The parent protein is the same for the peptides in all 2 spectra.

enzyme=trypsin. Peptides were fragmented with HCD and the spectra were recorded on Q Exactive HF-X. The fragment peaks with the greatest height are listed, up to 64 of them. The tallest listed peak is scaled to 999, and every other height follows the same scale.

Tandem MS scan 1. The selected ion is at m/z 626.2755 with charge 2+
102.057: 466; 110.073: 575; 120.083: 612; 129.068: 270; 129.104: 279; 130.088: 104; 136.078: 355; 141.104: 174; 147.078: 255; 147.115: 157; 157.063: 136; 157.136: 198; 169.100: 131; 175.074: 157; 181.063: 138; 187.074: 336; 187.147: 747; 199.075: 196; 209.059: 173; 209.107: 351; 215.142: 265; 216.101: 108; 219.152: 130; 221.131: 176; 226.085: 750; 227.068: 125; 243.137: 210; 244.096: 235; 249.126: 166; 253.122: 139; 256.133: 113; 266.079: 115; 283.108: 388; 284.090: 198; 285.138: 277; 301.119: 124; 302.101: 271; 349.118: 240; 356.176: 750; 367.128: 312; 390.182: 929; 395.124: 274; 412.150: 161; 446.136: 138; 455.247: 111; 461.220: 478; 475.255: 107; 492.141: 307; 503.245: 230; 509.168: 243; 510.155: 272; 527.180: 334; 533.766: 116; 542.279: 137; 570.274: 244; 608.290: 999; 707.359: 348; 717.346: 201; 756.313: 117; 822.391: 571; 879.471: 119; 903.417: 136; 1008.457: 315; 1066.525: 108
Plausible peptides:
1) ENGEDVFAHFS (0.99)
Fragment assignments: 608.290 y_5; 390.182 y_3; 226.085 b_2-H2O; 356.176 int FAH; 120.083 imm. F; 110.073 imm. H; 822.391 y_7; 461.220 y_4; 102.057 a_1; 283.108 b_3-H2O; 209.107 int AH; 707.359 y_6; 187.074 int GE; 527.180 b_5-H2O; 1008.457 y_9; 285.138 int HF; 302.101 int GED; 244.096 b_2; 503.245 int FAHF; 284.090 b_3-NH3; 412.150 b_4-H2O; 253.122 y_2; 227.068 b_2-NH3; 301.119 b_3; 455.247 int VFAH; 216.101 a_2

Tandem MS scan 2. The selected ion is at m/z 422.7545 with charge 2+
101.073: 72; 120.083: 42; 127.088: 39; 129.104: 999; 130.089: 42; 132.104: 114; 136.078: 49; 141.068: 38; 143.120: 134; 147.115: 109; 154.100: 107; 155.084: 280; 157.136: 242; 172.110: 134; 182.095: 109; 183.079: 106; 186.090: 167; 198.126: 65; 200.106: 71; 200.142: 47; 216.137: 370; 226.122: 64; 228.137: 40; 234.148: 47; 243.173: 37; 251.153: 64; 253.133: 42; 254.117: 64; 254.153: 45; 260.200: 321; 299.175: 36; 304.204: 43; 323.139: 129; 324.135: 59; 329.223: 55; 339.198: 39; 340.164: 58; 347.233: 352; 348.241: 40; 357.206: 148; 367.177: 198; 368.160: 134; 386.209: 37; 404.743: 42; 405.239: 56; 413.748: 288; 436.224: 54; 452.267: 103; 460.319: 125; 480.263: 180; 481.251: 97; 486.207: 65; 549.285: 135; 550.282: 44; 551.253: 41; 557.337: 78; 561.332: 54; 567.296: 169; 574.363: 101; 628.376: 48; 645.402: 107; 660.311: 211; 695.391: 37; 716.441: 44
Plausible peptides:
1) QAANISKL (0.99)
Fragment assignments: 216.137 int SK; 347.233 y_3; 260.200 y_2; 413.748 precursor-H2O^2; 367.177 b_4-H2O; 480.263 b_5-H2O; 567.296 b_6-H2O; 186.090 int AN; 357.206 b_7^2; 368.160 b_4-NH3; 172.110 a_2; 460.319 y_4; 132.104 y_1; 182.095 b_2-H2O; 645.402 y_6; 183.079 b_2-NH3; 574.363 y_5; 481.251 b_5-NH3; 557.337 y_5-NH3; 101.073 a_1; 200.106 b_2; 198.126 int SK-H2O; 254.117 b_3-NH3; 329.223 y_3-H2O; 628.376 y_6-NH3; 200.142 int NI-CO; 716.441 y_7; 253.133 b_3-H2O; 228.137 int NI; 695.391 b_7-H2O; 243.173 y_2-NH3; 386.209 int ANIS; 299.175 int ANI

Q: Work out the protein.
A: Cold-shock protein (KII88_07250, A0AB35G037, Leuconostoc gelidum).

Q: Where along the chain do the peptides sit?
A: ENGEDVFAHFS (21-31), QAANISKL (59-66).

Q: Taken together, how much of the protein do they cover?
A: 19 out of 66 residues (29%).